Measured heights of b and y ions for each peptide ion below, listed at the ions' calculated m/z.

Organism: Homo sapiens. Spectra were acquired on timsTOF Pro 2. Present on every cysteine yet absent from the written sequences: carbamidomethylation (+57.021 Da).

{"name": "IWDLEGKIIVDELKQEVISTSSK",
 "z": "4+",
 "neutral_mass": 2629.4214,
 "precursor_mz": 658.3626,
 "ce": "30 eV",
 "mass_to_charge": [300.171,311.674,321.177,415.198,422.225,478.266,489.759,509.257,528.282,534.808,553.806,584.342,610.348,622.341,641.856,657.324,674.870,706.377,714.346,721.409,732.383,781.917,826.967,838.459,842.441,850.452,895.001,955.517,955.525,959.049,978.510,987.560,1005.051,1052.081,1061.593,1068.609,1106.605,1108.623,1166.136,1219.689,1282.704,1411.747,1524.831],
 "i": [423,240,95,483,244,276,160,597,95,180,220,166,468,471,307,149,203,309,104,286,999,601,209,176,87,319,201,728,352,265,282,118,166,135,75,93,93,95,81,110,158,17,68],
 "ann": ["b2","y6 2+","y3","b3","y4","b8 2+","y9 2+","y5","b4","b9 2+","y10 2+","b10 2+","y11 2+","y6","b11 2+","b5","y12 2+","b12 2+","b6","y7","y13 2+","y14 2+","b14 2+","y15 2+","b7","y8","y16 2+","b16 2+","b8","y17 2+","y9","y18 2+","b17 2+","y19 2+","b18 2+","b9","y10","y20 2+","y21 2+","y11","b11","b12","b13"]}

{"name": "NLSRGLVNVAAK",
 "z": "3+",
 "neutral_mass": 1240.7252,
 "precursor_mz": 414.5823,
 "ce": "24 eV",
 "mass_to_charge": [218.150,289.187,301.187,502.298,507.806,512.799,564.348,641.373,854.484],
 "i": [656,790,947,753,962,910,999,231,462],
 "ann": ["y2","y3","y6 2+","y5","y10 2+","b10 2+","y11 2+","b6","b8"]}

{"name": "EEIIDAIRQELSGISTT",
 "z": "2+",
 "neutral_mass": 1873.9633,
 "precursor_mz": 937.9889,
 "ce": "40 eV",
 "mass_to_charge": [259.092,308.145,372.177,421.229,478.251,485.261,565.283,600.288,671.325,678.367,784.409,807.409,935.468,940.510,1068.568,1091.569,1197.611,1204.653,1275.690,1310.695,1390.717,1397.727,1567.833],
 "i": [588,563,632,500,999,449,468,512,563,531,759,588,183,474,82,582,600,550,171,563,310,373,133],
 "ann": ["b2","y3","b3","y4","y5","b4","y6","b5","b6","y7","b7","y8","y9","b8","b9","y10","b10","y11","y12","b11","y13","b12","b14"]}